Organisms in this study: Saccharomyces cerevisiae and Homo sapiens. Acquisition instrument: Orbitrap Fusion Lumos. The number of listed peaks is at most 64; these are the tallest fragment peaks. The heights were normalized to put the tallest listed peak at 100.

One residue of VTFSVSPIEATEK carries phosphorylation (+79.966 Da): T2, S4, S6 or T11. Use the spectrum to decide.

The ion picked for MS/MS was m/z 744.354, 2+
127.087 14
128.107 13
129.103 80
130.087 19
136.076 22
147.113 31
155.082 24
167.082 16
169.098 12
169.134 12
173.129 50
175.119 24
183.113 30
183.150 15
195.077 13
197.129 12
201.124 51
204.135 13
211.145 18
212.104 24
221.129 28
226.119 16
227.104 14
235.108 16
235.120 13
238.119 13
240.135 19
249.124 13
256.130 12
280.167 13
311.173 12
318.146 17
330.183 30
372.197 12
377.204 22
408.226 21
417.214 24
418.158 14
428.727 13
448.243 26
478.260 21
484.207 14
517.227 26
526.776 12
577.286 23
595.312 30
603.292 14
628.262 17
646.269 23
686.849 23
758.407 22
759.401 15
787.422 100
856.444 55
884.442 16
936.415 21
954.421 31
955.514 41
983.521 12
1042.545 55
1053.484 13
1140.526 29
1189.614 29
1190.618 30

S6 bears the modification, and the peptide is VTFSVS[+79.9663]PIEATEK. ion(s): y8 at 954.421 and y9 at 1053.484 | fits: S6 | does not fit: S4. S6 accounts for b2 at 201.124, y8 at 954.421 and y10 at 1140.526, which T2 cannot do. Supporting ion data: y4 at 448.243, y5 at 577.286 and y7 at 787.422. Fit: S6, not T11.

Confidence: very high, 99%
Annotation:
147.113 → y1
377.204 → y3
448.243 → y4
577.286 → y5
787.422 → y7
954.421 → y8
1053.484 → y9
1140.526 → y10
201.124 → b2
129.103 → y1-H2O
130.087 → y1-NH3
856.444 → y8-H3PO4
936.415 → y8-H2O
428.727 → y8-H3PO4++
955.514 → y9-H3PO4
478.260 → y9-H3PO4++
1042.545 → y10-H3PO4
1189.614 → y11-H3PO4
595.312 → y11-H3PO4++
183.113 → b2-H2O
330.183 → b3-H2O
417.214 → b4-H2O
173.129 → a2
183.150 → internal PI-CO
211.145 → internal PI
221.129 → internal TF-CO
235.108 → internal FS
249.124 → internal TF
1190.618 → y11-H3PO4 iso1